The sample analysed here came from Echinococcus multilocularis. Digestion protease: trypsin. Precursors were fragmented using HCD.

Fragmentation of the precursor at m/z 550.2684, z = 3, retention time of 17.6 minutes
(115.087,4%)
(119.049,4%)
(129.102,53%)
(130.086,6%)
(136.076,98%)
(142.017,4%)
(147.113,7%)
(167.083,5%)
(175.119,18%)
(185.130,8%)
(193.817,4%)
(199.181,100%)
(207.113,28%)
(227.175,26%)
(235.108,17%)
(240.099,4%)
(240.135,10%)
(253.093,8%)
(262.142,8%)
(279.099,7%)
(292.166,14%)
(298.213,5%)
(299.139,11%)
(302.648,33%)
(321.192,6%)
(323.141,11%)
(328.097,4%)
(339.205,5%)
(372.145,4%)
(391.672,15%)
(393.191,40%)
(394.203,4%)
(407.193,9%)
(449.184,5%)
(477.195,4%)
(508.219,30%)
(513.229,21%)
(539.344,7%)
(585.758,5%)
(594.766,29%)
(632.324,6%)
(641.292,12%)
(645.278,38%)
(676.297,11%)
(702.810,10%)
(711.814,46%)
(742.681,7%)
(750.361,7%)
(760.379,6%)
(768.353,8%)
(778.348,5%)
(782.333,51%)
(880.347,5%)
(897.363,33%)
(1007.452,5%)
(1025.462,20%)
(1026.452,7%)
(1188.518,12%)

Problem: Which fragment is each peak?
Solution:
136.076  Y immonium
175.119  y(1)
185.130  internal-IA
199.181  a(2)
207.113  internal-AY-CO
227.175  b(2)
235.108  internal-AY
253.093  internal-DH
292.166  internal-YK
298.213  b(3)
323.141  y(5)(2+)
391.672  y(6)(2+)
393.191  y(3)
407.193  internal-YKD
449.184  y(7)(2+)
508.219  y(4)
513.229  y(8)(2+)
585.758  y(9)-H2O(2+)
594.766  y(9)(2+)
645.278  y(5)
676.297  y(10)(2+)
702.810  y(11)-H2O(2+)
711.814  y(11)(2+)
768.353  y(12)(2+)
782.333  y(6)
880.347  y(7)-NH3
897.363  y(7)
1007.452  y(8)-H2O
1025.462  y(8)
1188.518  y(9)

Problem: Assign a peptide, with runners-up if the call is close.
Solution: IIAYYKDHHDMSR
How sure: very high

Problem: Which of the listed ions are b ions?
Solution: b2 and b3.

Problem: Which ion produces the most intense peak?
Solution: The peak at m/z 199.181 belongs to a(2), i.e. the first 2 residues (II), charge 1+, minus CO.

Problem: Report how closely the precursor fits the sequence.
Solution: Compared with the calculated m/z (550.2682), the error amounts to +0.4 ppm.

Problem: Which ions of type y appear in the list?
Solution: y1, y3, y4, y5, y6, y7, y8, y9, y10, y11 and y12.